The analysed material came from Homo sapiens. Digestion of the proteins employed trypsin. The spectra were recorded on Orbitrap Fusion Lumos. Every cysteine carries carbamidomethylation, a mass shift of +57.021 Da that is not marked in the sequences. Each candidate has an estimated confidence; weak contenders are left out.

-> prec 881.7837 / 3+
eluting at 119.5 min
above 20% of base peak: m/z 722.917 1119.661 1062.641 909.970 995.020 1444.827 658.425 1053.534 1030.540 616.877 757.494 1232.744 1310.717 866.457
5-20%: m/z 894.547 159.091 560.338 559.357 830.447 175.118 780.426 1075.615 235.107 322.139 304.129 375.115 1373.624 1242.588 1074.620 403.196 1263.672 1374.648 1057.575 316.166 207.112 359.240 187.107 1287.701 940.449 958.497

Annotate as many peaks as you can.
ion	m/z
y1 +R	175.118
y3 +IA	359.240
y5 +TV	559.357
y6 +V	658.425
y7 +V	757.494
y8 +H	894.547
y10 +PA	1062.641
y11 +G	1119.661
y11(2+)	560.338
y12 +L	1232.744
y12(2+)	616.877
y14 +PD	1444.827
y14(2+)	722.917
y15(2+) +D	780.426
y17(2+) +GD	866.457
y18(2+) +S	909.970
y20(2+) +GL	995.020
y21(2+) +A	1030.540
b2 +VS	187.107
b3-H2O	316.166
b4-H2O	403.196
int(SF-CO)	207.112
int(SF)	235.107
int(SFS-H2O)	304.129
int(SFS)	322.139
int(SGDD)	375.115

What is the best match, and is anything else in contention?
VSFSYAGLSGDDPDLGPAHVVTVIAR, very high, 99%

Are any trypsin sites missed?
None present.